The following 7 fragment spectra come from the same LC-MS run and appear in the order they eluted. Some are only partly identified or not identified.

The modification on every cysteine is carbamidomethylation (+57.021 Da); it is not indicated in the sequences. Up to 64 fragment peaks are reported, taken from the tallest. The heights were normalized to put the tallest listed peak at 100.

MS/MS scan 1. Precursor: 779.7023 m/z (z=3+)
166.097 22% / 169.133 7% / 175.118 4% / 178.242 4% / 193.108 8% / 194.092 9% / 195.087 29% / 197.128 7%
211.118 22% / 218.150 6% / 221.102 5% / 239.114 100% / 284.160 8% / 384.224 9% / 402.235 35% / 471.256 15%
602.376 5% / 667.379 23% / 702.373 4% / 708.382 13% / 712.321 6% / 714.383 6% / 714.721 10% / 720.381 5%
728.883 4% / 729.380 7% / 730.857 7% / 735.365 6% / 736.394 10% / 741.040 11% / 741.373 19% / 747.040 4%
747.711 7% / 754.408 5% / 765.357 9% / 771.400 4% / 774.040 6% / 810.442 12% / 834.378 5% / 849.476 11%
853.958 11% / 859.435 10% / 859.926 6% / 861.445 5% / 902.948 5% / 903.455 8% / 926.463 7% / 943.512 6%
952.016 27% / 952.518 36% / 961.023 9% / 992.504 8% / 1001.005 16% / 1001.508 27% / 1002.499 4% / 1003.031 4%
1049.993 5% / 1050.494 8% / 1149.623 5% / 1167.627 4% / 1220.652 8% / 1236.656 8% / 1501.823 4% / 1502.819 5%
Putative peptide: HTPVSPSSKNEKLS[+79.9663]PVS[+79.9663]PSAK
How sure: 0.60
Close rivals: HTPVSPSS[+79.9663]KNEKLSPVS[+79.9663]PSAK 0.15; HTPVSPS[+79.9663]SKNEKLSPVS[+79.9663]PSAK 0.10; HTPVS[+79.9663]PSSKNEKLSPVS[+79.9663]PSAK 0.05
Source protein: Ankyrin-2 (Ank2, Q8C8R3) | Precursor neutral mass: 2336.085 Da
Annotation (top candidate):
166.097 22% = unknown / 169.133 7% = int(PV-CO) / 175.118 4% = unknown / 178.242 4% = unknown / 193.108 8% = y4-NH3++ / 194.092 9% = unknown / 195.087 29% = unknown / 197.128 7% = int(PV)
211.118 22% = a2 / 218.150 6% = y2 / 221.102 5% = b2-H2O / 239.114 100% = b2 / 284.160 8% = int(PVS) / 384.224 9% = y4-H2O / 402.235 35% = y4 / 471.256 15% = y5-H3PO4
602.376 5% = unknown / 667.379 23% = y7-H3PO4 / 702.373 4% = unknown / 708.382 13% = unknown / 712.321 6% = unknown / 714.383 6% = unknown / 714.721 10% = unknown / 720.381 5% = unknown
728.883 4% = unknown / 729.380 7% = unknown / 730.857 7% = unknown / 735.365 6% = unknown / 736.394 10% = unknown / 741.040 11% = unknown / 741.373 19% = unknown / 747.040 4% = precursor-H3PO4+++
747.711 7% = unknown / 754.408 5% = unknown / 765.357 9% = y7 / 771.400 4% = unknown / 774.040 6% = unknown / 810.442 12% = unknown / 834.378 5% = y8-H3PO4 / 849.476 11% = unknown
853.958 11% = unknown / 859.435 10% = y16-H3PO4++ / 859.926 6% = unknown / 861.445 5% = unknown / 902.948 5% = y17-H3PO4++ / 903.455 8% = y17-H3PO4++ isotope / 926.463 7% = unknown / 943.512 6% = unknown
952.016 27% = unknown / 952.518 36% = unknown / 961.023 9% = unknown / 992.504 8% = unknown / 1001.005 16% = y19-H3PO4++ / 1001.508 27% = y19-H3PO4++ isotope / 1002.499 4% = unknown / 1003.031 4% = unknown
1049.993 5% = y19++ / 1050.494 8% = y19++ isotope / 1149.623 5% = unknown / 1167.627 4% = unknown / 1220.652 8% = unknown / 1236.656 8% = unknown / 1501.823 4% = unknown / 1502.819 5% = unknown

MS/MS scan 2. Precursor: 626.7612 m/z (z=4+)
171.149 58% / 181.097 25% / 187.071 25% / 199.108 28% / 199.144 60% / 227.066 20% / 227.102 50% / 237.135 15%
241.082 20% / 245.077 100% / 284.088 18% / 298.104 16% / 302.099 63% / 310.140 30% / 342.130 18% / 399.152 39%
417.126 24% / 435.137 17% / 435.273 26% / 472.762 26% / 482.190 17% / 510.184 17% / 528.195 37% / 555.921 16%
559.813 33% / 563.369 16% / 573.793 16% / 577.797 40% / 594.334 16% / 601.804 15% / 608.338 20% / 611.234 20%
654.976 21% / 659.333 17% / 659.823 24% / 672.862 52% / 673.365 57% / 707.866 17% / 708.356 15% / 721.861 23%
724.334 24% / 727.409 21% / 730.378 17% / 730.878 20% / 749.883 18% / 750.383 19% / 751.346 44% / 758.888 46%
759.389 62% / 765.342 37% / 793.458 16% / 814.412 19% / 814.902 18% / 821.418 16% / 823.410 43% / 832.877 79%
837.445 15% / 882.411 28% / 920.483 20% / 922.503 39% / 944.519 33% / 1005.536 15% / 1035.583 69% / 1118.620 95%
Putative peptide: EGEEPTVYS[+79.9663]DDEEPKDETARK
How sure: 0.90
Modified residues: phosphorylation on S9 | Source protein: Membrane-associated progesterone receptor component 1 (Pgrmc1, O55022) | Precursor neutral mass: 2503.016 Da
Annotation:
171.149 58% = unknown / 181.097 25% = unknown / 187.071 25% = b2 / 199.108 28% = unknown / 199.144 60% = unknown / 227.066 20% = unknown / 227.102 50% = unknown / 237.135 15% = unknown
241.082 20% = unknown / 245.077 100% = unknown / 284.088 18% = unknown / 298.104 16% = b3-H2O / 302.099 63% = unknown / 310.140 30% = unknown / 342.130 18% = unknown / 399.152 39% = unknown
417.126 24% = unknown / 435.137 17% = unknown / 435.273 26% = unknown / 472.762 26% = y8++ / 482.190 17% = unknown / 510.184 17% = unknown / 528.195 37% = unknown / 555.921 16% = unknown
559.813 33% = unknown / 563.369 16% = unknown / 573.793 16% = unknown / 577.797 40% = unknown / 594.334 16% = unknown / 601.804 15% = y10++ / 608.338 20% = unknown / 611.234 20% = unknown
654.976 21% = unknown / 659.333 17% = unknown / 659.823 24% = unknown / 672.862 52% = unknown / 673.365 57% = unknown / 707.866 17% = unknown / 708.356 15% = unknown / 721.861 23% = unknown
724.334 24% = unknown / 727.409 21% = unknown / 730.378 17% = unknown / 730.878 20% = unknown / 749.883 18% = unknown / 750.383 19% = unknown / 751.346 44% = y13-H3PO4++ / 758.888 46% = unknown
759.389 62% = unknown / 765.342 37% = unknown / 793.458 16% = unknown / 814.412 19% = unknown / 814.902 18% = unknown / 821.418 16% = unknown / 823.410 43% = unknown / 832.877 79% = y14-H3PO4++
837.445 15% = unknown / 882.411 28% = y15-H3PO4++ / 920.483 20% = unknown / 922.503 39% = unknown / 944.519 33% = y8 / 1005.536 15% = unknown / 1035.583 69% = unknown / 1118.620 95% = unknown

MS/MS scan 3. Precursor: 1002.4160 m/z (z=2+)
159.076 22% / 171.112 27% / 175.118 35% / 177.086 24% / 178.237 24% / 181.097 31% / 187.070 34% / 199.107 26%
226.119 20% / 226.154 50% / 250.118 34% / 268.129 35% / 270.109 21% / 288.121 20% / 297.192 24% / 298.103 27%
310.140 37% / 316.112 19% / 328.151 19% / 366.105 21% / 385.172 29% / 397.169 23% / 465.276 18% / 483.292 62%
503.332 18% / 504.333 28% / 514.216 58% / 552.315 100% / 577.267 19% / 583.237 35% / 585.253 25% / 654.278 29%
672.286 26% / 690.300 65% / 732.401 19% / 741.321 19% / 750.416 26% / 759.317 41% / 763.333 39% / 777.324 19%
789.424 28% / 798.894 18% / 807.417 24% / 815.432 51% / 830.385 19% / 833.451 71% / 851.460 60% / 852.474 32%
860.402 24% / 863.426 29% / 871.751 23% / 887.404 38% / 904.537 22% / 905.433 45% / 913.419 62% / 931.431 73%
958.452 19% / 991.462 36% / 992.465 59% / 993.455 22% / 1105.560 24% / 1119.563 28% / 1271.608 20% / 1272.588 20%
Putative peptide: KPASVS[+79.9663]PTTPTS[+79.9663]PTEGEAS
How sure: 0.60
Close rivals: KPASVS[+79.9663]PTT[+79.9663]PTSPTEGEAS 0.20; KPASVS[+79.9663]PTTPT[+79.9663]SPTEGEAS 0.10
Source protein: Cytoplasmic dynein 1 light intermediate chain 1 (Dync1li1, Q8R1Q8) | Precursor neutral mass: 2002.817 Da
Annotation (top candidate):
159.076 22% = y2-H2O / 171.112 27% = unknown / 175.118 35% = unknown / 177.086 24% = y2 / 178.237 24% = unknown / 181.097 31% = unknown / 187.070 34% = unknown / 199.107 26% = unknown
226.119 20% = unknown / 226.154 50% = b2 / 250.118 34% = unknown / 268.129 35% = unknown / 270.109 21% = unknown / 288.121 20% = y3-H2O / 297.192 24% = b3 / 298.103 27% = int(EGE-H2O)
310.140 37% = int(PTE-H2O) / 316.112 19% = int(EGE) / 328.151 19% = int(PTE) / 366.105 21% = int(S[+79.9663]PT) / 385.172 29% = int(PTEG) / 397.169 23% = unknown / 465.276 18% = b5-H2O / 483.292 62% = b5
503.332 18% = unknown / 504.333 28% = unknown / 514.216 58% = int(PTEGE) / 552.315 100% = b6-H3PO4 / 577.267 19% = unknown / 583.237 35% = unknown / 585.253 25% = int(PTEGEA) / 654.278 29% = unknown
672.286 26% = y7-H2O / 690.300 65% = y7 / 732.401 19% = unknown / 741.321 19% = unknown / 750.416 26% = b8-H3PO4 / 759.317 41% = y8-H3PO4 / 763.333 39% = unknown / 777.324 19% = unknown
789.424 28% = unknown / 798.894 18% = unknown / 807.417 24% = unknown / 815.432 51% = unknown / 830.385 19% = b8-H2O / 833.451 71% = unknown / 851.460 60% = b9-H3PO4 / 852.474 32% = unknown
860.402 24% = unknown / 863.426 29% = unknown / 871.751 23% = unknown / 887.404 38% = unknown / 904.537 22% = unknown / 905.433 45% = unknown / 913.419 62% = unknown / 931.431 73% = b9-H2O
958.452 19% = unknown / 991.462 36% = unknown / 992.465 59% = unknown / 993.455 22% = unknown / 1105.560 24% = unknown / 1119.563 28% = unknown / 1271.608 20% = unknown / 1272.588 20% = unknown

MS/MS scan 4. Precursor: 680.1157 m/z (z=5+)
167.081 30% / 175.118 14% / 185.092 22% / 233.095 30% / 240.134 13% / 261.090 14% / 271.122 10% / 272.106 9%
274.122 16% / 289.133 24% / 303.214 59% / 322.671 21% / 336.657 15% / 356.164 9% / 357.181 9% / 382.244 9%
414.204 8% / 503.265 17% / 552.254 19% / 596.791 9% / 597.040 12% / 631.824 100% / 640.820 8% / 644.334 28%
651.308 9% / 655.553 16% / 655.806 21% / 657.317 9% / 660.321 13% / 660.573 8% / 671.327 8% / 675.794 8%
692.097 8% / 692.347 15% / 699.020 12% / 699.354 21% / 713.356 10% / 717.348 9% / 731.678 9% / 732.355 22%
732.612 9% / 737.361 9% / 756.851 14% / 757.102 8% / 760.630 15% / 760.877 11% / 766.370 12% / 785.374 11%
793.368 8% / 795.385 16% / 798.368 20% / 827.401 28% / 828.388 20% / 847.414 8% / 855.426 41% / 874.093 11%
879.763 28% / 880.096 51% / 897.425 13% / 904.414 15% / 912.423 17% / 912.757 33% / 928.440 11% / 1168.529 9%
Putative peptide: EMLCKPGVSSDGAEKPSVKEENVNS[+79.9663]PEDKR
How sure: 0.90
Modified residues: phosphorylation on S25 | Source protein: Transcriptional regulator ATRX (Atrx, Q61687) | Precursor neutral mass: 3395.542 Da
Annotation:
167.081 30% = unknown / 175.118 14% = y1 / 185.092 22% = unknown / 233.095 30% = a2 / 240.134 13% = unknown / 261.090 14% = b2 / 271.122 10% = unknown / 272.106 9% = unknown
274.122 16% = unknown / 289.133 24% = unknown / 303.214 59% = y2 / 322.671 21% = y5++ / 336.657 15% = unknown / 356.164 9% = b3-H2O / 357.181 9% = y6-H3PO4++ / 382.244 9% = int(KPGV)
414.204 8% = y7-H3PO4++ / 503.265 17% = unknown / 552.254 19% = unknown / 596.791 9% = unknown / 597.040 12% = unknown / 631.824 100% = unknown / 640.820 8% = unknown / 644.334 28% = y5
651.308 9% = unknown / 655.553 16% = unknown / 655.806 21% = unknown / 657.317 9% = unknown / 660.321 13% = unknown / 660.573 8% = unknown / 671.327 8% = unknown / 675.794 8% = unknown
692.097 8% = unknown / 692.347 15% = unknown / 699.020 12% = unknown / 699.354 21% = unknown / 713.356 10% = y6-H3PO4 / 717.348 9% = unknown / 731.678 9% = y19+++ / 732.355 22% = unknown
732.612 9% = unknown / 737.361 9% = unknown / 756.851 14% = unknown / 757.102 8% = unknown / 760.630 15% = unknown / 760.877 11% = unknown / 766.370 12% = unknown / 785.374 11% = unknown
793.368 8% = unknown / 795.385 16% = unknown / 798.368 20% = b7-H2O / 827.401 28% = y7-H3PO4 / 828.388 20% = unknown / 847.414 8% = unknown / 855.426 41% = y15-H3PO4++ / 874.093 11% = unknown
879.763 28% = unknown / 880.096 51% = unknown / 897.425 13% = b8-H2O / 904.414 15% = y15++ / 912.423 17% = y25+++ / 912.757 33% = y25+++ isotope / 928.440 11% = b18-NH3++ / 1168.529 9% = unknown

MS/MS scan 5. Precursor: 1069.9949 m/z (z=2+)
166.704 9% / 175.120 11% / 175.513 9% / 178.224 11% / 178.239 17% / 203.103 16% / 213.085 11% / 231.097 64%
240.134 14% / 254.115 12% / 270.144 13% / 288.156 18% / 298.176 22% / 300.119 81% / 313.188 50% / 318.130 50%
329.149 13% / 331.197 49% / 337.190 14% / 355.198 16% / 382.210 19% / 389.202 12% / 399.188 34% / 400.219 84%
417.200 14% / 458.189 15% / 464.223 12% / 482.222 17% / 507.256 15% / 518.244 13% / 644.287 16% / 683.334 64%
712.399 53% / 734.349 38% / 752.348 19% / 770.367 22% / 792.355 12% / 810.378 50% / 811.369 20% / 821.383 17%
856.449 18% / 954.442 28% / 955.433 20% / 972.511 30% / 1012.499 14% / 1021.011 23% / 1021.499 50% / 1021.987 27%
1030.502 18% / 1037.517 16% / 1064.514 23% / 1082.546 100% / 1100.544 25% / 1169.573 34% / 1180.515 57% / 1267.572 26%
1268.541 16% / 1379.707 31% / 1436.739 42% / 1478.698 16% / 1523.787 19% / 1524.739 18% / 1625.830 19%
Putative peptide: TESVTSGPLSPEGSPSKS[+79.9663]PSK
How sure: 0.90
Close rivals: TESVTSGPLSPEGSPSKSPS[+79.9663]K 0.10
Modified residues: phosphorylation on S18 | Source protein: Beta-adducin (Add2, Q9QYB8) | Precursor neutral mass: 2137.975 Da
Annotation (top candidate):
166.704 9% = unknown / 175.120 11% = unknown / 175.513 9% = unknown / 178.224 11% = unknown / 178.239 17% = unknown / 203.103 16% = a2 / 213.085 11% = b2-H2O / 231.097 64% = b2
240.134 14% = unknown / 254.115 12% = unknown / 270.144 13% = int(SVT-H2O) / 288.156 18% = int(SVT) / 298.176 22% = int(PLS) / 300.119 81% = b3-H2O / 313.188 50% = y3-H2O / 318.130 50% = b3
329.149 13% = unknown / 331.197 49% = y3 / 337.190 14% = unknown / 355.198 16% = int(SGPL) / 382.210 19% = unknown / 389.202 12% = a4 / 399.188 34% = b4-H2O / 400.219 84% = y4-H3PO4
417.200 14% = b4 / 458.189 15% = unknown / 464.223 12% = unknown / 482.222 17% = unknown / 507.256 15% = unknown / 518.244 13% = b5 / 644.287 16% = b7-H2O / 683.334 64% = unknown
712.399 53% = y7-H3PO4 / 734.349 38% = unknown / 752.348 19% = unknown / 770.367 22% = unknown / 792.355 12% = y7-H2O / 810.378 50% = y7 / 811.369 20% = y16++ / 821.383 17% = unknown
856.449 18% = y9-H3PO4 / 954.442 28% = y9 / 955.433 20% = unknown / 972.511 30% = unknown / 1012.499 14% = unknown / 1021.011 23% = precursor-H3PO4++ / 1021.499 50% = unknown / 1021.987 27% = unknown
1030.502 18% = unknown / 1037.517 16% = unknown / 1064.514 23% = unknown / 1082.546 100% = y11-H3PO4 / 1100.544 25% = unknown / 1169.573 34% = y12-H3PO4 / 1180.515 57% = y11 / 1267.572 26% = y12
1268.541 16% = unknown / 1379.707 31% = y14-H3PO4 / 1436.739 42% = y15-H3PO4 / 1478.698 16% = unknown / 1523.787 19% = y16-H3PO4 / 1524.739 18% = unknown / 1625.830 19% = unknown

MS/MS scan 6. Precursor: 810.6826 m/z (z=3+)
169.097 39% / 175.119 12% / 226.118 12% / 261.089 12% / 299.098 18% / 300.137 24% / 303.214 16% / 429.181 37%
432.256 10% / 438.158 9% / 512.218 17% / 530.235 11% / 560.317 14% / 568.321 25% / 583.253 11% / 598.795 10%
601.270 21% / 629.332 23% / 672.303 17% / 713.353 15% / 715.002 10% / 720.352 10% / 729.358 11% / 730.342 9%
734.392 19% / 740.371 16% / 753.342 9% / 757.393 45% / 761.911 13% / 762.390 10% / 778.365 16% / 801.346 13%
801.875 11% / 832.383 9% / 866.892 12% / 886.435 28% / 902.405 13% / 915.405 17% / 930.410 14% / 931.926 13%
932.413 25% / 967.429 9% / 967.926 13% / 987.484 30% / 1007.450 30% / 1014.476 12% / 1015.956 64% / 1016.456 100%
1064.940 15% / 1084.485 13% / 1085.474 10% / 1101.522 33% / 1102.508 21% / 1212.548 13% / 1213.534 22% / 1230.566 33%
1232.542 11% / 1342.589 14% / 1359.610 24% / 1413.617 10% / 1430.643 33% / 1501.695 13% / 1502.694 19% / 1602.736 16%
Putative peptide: [+42.0106]-MKPAMETAAEENTEQS[+79.9663]QERK
How sure: 0.99
Modified residues: acetylation on the N-terminus and phosphorylation on S16 | Source protein: Neuronal membrane glycoprotein M6-b (Gpm6b, P35803) | Precursor neutral mass: 2429.026 Da
Annotation:
169.097 39% = int(PA) / 175.119 12% = unknown / 226.118 12% = unknown / 261.089 12% = int(ME) / 299.098 18% = unknown / 300.137 24% = int(PAM) / 303.214 16% = y2 / 429.181 37% = int(PAME)
432.256 10% = y3 / 438.158 9% = unknown / 512.218 17% = unknown / 530.235 11% = unknown / 560.317 14% = y4 / 568.321 25% = unknown / 583.253 11% = unknown / 598.795 10% = unknown
601.270 21% = int(PAMETA) / 629.332 23% = y5-H3PO4 / 672.303 17% = unknown / 713.353 15% = unknown / 715.002 10% = unknown / 720.352 10% = unknown / 729.358 11% = unknown / 730.342 9% = unknown
734.392 19% = unknown / 740.371 16% = unknown / 753.342 9% = unknown / 757.393 45% = y6-H3PO4 / 761.911 13% = unknown / 762.390 10% = unknown / 778.365 16% = unknown / 801.346 13% = unknown
801.875 11% = y14-H3PO4++ / 832.383 9% = unknown / 866.892 12% = unknown / 886.435 28% = y7-H3PO4 / 902.405 13% = b8 / 915.405 17% = unknown / 930.410 14% = unknown / 931.926 13% = y16-H3PO4++
932.413 25% = unknown / 967.429 9% = y17-H3PO4++ / 967.926 13% = y17-H3PO4++ isotope / 987.484 30% = y8-H3PO4 / 1007.450 30% = unknown / 1014.476 12% = unknown / 1015.956 64% = y18-H3PO4++ / 1016.456 100% = y18-H3PO4++ isotope
1064.940 15% = y18++ / 1084.485 13% = b10-H2O / 1085.474 10% = y8 / 1101.522 33% = y9-H3PO4 / 1102.508 21% = b10 / 1212.548 13% = unknown / 1213.534 22% = b11-H2O / 1230.566 33% = y10-H3PO4
1232.542 11% = unknown / 1342.589 14% = unknown / 1359.610 24% = y11-H3PO4 / 1413.617 10% = unknown / 1430.643 33% = y12-H3PO4 / 1501.695 13% = y13-H3PO4 / 1502.694 19% = y13-H3PO4 isotope / 1602.736 16% = y14-H3PO4

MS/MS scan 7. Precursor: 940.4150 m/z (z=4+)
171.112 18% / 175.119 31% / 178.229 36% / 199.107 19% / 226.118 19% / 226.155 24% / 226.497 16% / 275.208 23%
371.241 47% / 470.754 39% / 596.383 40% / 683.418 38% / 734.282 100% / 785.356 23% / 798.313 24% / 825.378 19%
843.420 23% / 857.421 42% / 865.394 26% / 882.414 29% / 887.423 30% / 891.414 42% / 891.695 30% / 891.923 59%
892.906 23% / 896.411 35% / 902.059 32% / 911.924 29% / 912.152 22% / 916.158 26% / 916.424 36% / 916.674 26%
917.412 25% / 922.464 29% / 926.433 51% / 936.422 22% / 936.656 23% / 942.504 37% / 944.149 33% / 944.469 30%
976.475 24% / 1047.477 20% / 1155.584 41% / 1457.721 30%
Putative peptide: [+42.0106]-ANENHGS[+79.9663]PREGASLLSHS[+79.9663]PGTSSQSQPCSPKPVR
How sure: 0.50
Close rivals: [+42.0106]-ANENHGS[+79.9663]PREGASLLSHSPGT[+79.9663]SSQSQPCSPKPVR 0.10; [+42.0106]-ANENHGS[+79.9663]PREGASLLSHSPGTS[+79.9663]SQSQPCSPKPVR 0.05; [+42.0106]-ANENHGS[+79.9663]PREGASLLSHSPGTSS[+79.9663]QSQPCSPKPVR 0.05
Precursor neutral mass: 3757.631 Da
Annotation (top candidate):
171.112 18% = unknown / 175.119 31% = y1 / 178.229 36% = unknown / 199.107 19% = unknown / 226.118 19% = unknown / 226.155 24% = unknown / 226.497 16% = unknown / 275.208 23% = unknown
371.241 47% = y3 / 470.754 39% = y8++ / 596.383 40% = y5 / 683.418 38% = y6 / 734.282 100% = b7-H3PO4 / 785.356 23% = unknown / 798.313 24% = unknown / 825.378 19% = unknown
843.420 23% = unknown / 857.421 42% = unknown / 865.394 26% = unknown / 882.414 29% = unknown / 887.423 30% = unknown / 891.414 42% = b17-H3PO4++ / 891.695 30% = unknown / 891.923 59% = b17-H3PO4++ isotope
892.906 23% = unknown / 896.411 35% = unknown / 902.059 32% = unknown / 911.924 29% = unknown / 912.152 22% = y33++++ / 916.158 26% = unknown / 916.424 36% = unknown / 916.674 26% = unknown
917.412 25% = unknown / 922.464 29% = unknown / 926.433 51% = unknown / 936.422 22% = unknown / 936.656 23% = unknown / 942.504 37% = unknown / 944.149 33% = unknown / 944.469 30% = unknown
976.475 24% = y27+++ / 1047.477 20% = unknown / 1155.584 41% = y10 / 1457.721 30% = y13

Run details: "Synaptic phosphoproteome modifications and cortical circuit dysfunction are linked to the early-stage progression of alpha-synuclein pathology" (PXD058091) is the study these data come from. The sample material stems from Mus musculus. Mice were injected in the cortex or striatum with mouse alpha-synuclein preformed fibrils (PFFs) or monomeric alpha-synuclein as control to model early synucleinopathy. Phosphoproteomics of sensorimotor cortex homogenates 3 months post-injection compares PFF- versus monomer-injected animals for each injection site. Recorded for this sample: strain: C57; material: sensorimotor cortex homogenate; treatment: alpha-synuclein preformed fibrils; time: 3 months post-injection; extract: phosphopeptide enrichment (PolyMAC). Protease: trypsin. Instrument: Orbitrap Fusion Lumos, HCD.